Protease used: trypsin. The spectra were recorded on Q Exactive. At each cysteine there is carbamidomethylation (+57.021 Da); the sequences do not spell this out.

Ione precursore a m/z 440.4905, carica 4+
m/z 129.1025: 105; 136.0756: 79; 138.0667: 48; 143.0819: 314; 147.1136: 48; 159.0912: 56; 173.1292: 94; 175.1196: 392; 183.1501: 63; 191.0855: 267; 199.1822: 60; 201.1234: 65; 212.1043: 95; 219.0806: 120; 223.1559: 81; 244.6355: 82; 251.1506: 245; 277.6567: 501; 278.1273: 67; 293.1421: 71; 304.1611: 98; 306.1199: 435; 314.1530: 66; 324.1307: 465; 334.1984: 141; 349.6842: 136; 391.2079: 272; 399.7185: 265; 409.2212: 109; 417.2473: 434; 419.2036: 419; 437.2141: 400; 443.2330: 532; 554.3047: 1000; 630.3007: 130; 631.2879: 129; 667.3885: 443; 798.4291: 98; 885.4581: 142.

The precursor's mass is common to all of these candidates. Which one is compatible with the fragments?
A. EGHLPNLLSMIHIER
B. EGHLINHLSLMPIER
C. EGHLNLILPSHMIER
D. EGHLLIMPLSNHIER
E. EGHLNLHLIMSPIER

Answer: A

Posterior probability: 0.99
Fragment ions:
| m/z | ion |
|---|---|
| 173.1292 | internal-LS-CO |
| 175.1196 | y1 |
| 191.0855 | internal-SM-CO |
| 201.1234 | internal-LS |
| 212.1043 | internal-PN |
| 219.0806 | internal-SM |
| 223.1559 | internal-HL-CO |
| 251.1506 | internal-HL |
| 277.6567 | y4²⁺ |
| 304.1611 | y2 |
| 306.1199 | b3-H2O |
| 324.1307 | b3 |
| 334.1984 | y5²⁺ |
| 391.2079 | y6-NH3²⁺ |
| 399.7185 | y6²⁺ |
| 409.2212 | a4 |
| 417.2473 | y3 |
| 419.2036 | b4-H2O |
| 437.2141 | b4 |
| 443.2330 | y7²⁺ |
| 554.3047 | y4 |
| 630.3007 | b6-H2O |
| 631.2879 | b6-NH3 |
| 667.3885 | y5 |
| 798.4291 | y6 |
| 885.4581 | y7 |